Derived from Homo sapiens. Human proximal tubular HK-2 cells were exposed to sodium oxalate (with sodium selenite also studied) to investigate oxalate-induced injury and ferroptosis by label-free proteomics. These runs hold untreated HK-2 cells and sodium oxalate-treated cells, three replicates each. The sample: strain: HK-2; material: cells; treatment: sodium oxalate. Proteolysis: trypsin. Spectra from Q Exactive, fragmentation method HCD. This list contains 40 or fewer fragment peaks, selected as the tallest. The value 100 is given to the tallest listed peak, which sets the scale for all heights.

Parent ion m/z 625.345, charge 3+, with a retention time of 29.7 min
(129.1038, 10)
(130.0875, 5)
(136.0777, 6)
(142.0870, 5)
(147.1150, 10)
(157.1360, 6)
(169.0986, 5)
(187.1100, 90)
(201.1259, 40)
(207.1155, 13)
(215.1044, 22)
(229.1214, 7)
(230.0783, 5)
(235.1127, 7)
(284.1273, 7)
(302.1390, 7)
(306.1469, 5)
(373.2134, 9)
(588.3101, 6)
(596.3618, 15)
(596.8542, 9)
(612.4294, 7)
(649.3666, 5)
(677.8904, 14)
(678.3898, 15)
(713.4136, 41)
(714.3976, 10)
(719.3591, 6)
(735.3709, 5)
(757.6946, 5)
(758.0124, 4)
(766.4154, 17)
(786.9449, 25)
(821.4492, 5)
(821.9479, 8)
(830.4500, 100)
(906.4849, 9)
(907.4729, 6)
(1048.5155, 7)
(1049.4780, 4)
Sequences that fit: {"DVSFAYPNRPDRPVLK": 0.90}
Modifications: none | Elemental formula: C85H132N24O24 | Theoretical neutral mass: 1872.9846 Da | Matched intensity: 71% | Bonds covered: 7 of 15 | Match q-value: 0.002 | Species: Homo sapiens | Order not shown by the fragments: D1-V2, P7-D11, R12-L15
Peaks accounted for:
- 830.4500: y14^2
- 187.1100: a2
- 713.4136: y12^2
- 786.9449: y13^2
- 215.1044: b2
- 596.3618: y10^2
- 678.3898: y11^2 M+1
- 677.8904: y11^2
- 207.1155: internal-SF-CO
- 129.1038: y1-H2O
- 147.1150: y1
- 821.9479: y14-NH3^2
- 302.1390: b3
- 284.1273: b3-H2O
- 235.1127: internal-SF
- 612.4294: y5
- 136.0777: Imm-Y
- 130.0875: y1-NH3
- 821.4492: y14-H2O^2
- 306.1469: internal-SFA